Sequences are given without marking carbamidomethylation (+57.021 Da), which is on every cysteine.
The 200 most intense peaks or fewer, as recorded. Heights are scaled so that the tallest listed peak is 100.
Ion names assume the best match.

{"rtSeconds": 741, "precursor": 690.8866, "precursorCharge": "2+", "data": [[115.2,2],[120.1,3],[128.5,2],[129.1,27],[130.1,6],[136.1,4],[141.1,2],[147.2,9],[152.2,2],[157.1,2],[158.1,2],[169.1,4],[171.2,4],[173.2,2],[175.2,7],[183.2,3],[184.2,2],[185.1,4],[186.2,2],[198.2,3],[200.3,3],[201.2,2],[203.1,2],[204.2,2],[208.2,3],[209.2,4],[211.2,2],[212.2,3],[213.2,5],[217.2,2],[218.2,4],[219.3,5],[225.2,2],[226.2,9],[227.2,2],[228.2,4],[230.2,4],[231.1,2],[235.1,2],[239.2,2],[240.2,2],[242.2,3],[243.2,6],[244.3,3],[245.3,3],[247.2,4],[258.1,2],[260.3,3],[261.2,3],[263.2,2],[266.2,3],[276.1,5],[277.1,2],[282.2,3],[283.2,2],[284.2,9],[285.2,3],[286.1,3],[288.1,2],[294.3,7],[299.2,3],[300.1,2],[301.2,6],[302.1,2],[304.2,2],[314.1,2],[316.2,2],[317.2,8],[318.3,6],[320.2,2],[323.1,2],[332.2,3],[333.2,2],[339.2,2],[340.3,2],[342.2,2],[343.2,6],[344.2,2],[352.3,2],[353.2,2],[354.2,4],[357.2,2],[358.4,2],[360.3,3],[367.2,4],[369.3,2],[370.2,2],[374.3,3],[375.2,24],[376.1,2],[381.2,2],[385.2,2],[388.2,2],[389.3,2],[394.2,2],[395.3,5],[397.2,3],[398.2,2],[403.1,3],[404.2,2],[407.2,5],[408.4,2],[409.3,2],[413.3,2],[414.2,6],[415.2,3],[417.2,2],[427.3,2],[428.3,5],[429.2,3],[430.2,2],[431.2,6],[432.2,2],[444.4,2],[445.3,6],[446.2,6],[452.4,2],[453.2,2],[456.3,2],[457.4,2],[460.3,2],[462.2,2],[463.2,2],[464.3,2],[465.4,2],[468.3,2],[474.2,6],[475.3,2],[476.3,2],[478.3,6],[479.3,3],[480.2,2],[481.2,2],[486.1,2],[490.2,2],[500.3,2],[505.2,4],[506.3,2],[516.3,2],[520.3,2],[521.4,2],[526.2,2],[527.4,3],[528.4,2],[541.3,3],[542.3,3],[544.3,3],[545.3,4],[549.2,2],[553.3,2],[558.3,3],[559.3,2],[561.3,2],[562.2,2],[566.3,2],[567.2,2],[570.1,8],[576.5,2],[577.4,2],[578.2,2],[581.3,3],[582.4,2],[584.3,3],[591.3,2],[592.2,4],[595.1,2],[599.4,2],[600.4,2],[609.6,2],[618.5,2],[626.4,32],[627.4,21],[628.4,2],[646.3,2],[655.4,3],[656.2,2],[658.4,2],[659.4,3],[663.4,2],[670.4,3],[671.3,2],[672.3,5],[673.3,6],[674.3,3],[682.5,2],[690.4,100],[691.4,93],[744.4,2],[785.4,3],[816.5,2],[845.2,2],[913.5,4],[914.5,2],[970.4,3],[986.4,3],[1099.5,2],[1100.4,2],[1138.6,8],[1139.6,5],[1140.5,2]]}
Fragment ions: 120.1 is immonium F; 129.1 is y1-18; 136.1 is immonium Y; 147.2 is y1; 225.2 is b2-18; 226.2 is b2-17; 243.2 is b2; 276.1 is y2-18; 294.3 is y2; 323.1 is b3-17; 395.3 is y3; 468.3 is b4; 541.3 is y4-17; 558.3 is y4; 570.1 is y9^2+; 785.4 is y6; 913.5 is y7; 914.5 is y7 iso1; 1138.6 is y9; 1139.6 is y9 iso1
ID: KNPQKNLYTFK, secure, 99%
PTMs: none
Formula: C64H101N17O17
Theoretical neutral mass: 1379.7561 Da
Share of listed intensity explained: 14%
Bond coverage: 7 of 10
From protein: Acid stress chaperone HdeB (hdeB, P0AET2)
Order not fixed by the main ion series: K1-N2, P3-Q4, N6-L7

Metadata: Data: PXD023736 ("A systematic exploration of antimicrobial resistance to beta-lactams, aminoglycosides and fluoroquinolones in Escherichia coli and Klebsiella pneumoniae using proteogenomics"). Species of origin: Escherichia coli. Experimental condition: material: cell pellet; medium: Mueller-Hinton II broth; time: overnight culture. Proteolytic enzyme: trypsin. Instrument used: Orbitrap Fusion Lumos. Fragmentation used: HCD. Fragment m/z values are accurate only to about 0.5.